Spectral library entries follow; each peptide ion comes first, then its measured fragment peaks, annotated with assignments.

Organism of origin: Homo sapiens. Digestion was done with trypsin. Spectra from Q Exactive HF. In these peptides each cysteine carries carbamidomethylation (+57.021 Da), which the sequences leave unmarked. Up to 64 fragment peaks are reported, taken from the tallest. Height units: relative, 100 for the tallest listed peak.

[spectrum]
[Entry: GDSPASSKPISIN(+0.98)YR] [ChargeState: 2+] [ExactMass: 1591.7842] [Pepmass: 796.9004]
|peak_mz|I(rel)|assignment|
|:---|:---|:---|
|129.102|25||
|175.119|9|y1|
|184.217|6||
|257.876|6||
|302.496|14||
|338.182|100|y2|
|343.161|6|internal SPAS|
|471.256|21|internal PASSK|
|666.864|8||
|667.356|22|y12 2+|
|710.878|19|y13 2+|
|787.897|8|precursor-H2O 2+|
|862.471|25||
|863.463|95|y7|
|991.557|8|y8|
|1078.587|12|y9|
|1079.561|7||
|1165.611|12|y10|
|1236.644|7|y11|
|1255.615|8|b13|
|1256.598|9||
Probability: 99%

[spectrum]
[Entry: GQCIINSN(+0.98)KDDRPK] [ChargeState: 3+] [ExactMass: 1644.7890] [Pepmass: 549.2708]
|peak_mz|I(rel)|assignment|
|:---|:---|:---|
|120.081|9||
|129.066|60||
|129.102|36|y1-H2O|
|133.043|28|imm(C(cam))|
|141.066|26||
|152.034|33||
|169.061|86|b2-NH3|
|186.087|98|b2|
|199.180|10||
|244.167|13|y2|
|246.127|100|internal CI-CO|
|272.071|12||
|274.121|64|internal CI|
|302.449|15||
|329.091|16|b3-NH3|
|346.117|24|b3|
|387.205|10|internal CII|
|400.266|33|y3|
|515.293|50|y4|
|537.763|16|y9 2+|
|594.301|54|y10 2+|
|630.317|33|y5|
|650.845|34|y11 2+|
|651.347|39|y11 2+ iso1|
|722.353|14|y12-NH3 2+|
|730.863|86|y12 2+|
|758.409|42|y6|
|873.446|10|y7|
|960.472|30|y8|
|1057.497|12|y9-NH3|
|1074.531|47|y9|
|1075.508|22||
|1187.598|34|y10|
|1217.527|9||
Probability: 99%

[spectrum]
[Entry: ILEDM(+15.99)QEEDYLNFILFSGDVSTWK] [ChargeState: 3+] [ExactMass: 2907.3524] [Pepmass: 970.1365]
|peak_mz|I(rel)|assignment|
|:---|:---|:---|
|227.175|20|b2|
|228.133|7|internal LN|
|233.164|10|internal FI-CO|
|234.123|8|internal NF-CO|
|261.159|6|internal FI|
|262.117|7|internal NF|
|333.191|14|y2|
|356.216|5|b3|
|375.202|12|internal LNF|
|391.199|5|internal YLN|
|434.240|11|y3|
|488.286|5|internal LNFI|
|521.274|25|y4|
|618.276|5|b5|
|620.342|19|y5|
|627.780|4||
|641.780|7||
|642.276|10||
|684.321|6||
|684.812|6||
|698.319|10||
|698.807|7||
|715.308|5||
|735.370|11|y6|
|746.354|5||
|746.830|8||
|755.338|23||
|763.335|5||
|772.337|7||
|792.386|40|y7|
|806.364|6||
|814.882|8||
|815.371|5||
|820.360|6||
|828.875|32||
|861.411|4|y8-H2O|
|863.394|6||
|875.409|7||
|877.397|4||
|879.419|57|y8|
|1004.462|8||
|1008.475|6|y9-H2O|
|1026.487|100|y9|
|1119.486|15||
|1121.531|7||
|1131.592|11||
|1132.579|7||
|1139.572|96|y10|
|1154.469|5||
|1169.466|7||
|1252.657|28|y11|
|1254.620|8||
|1265.536|5||
|1266.541|5||
|1282.542|16||
|1283.536|18||
|1363.607|4||
|1395.641|14||
|1396.628|13||
|1399.719|7|y12|
|1509.680|10||
|1513.766|8|y13|
|1656.738|6||
|1657.722|7||
Probability: 90%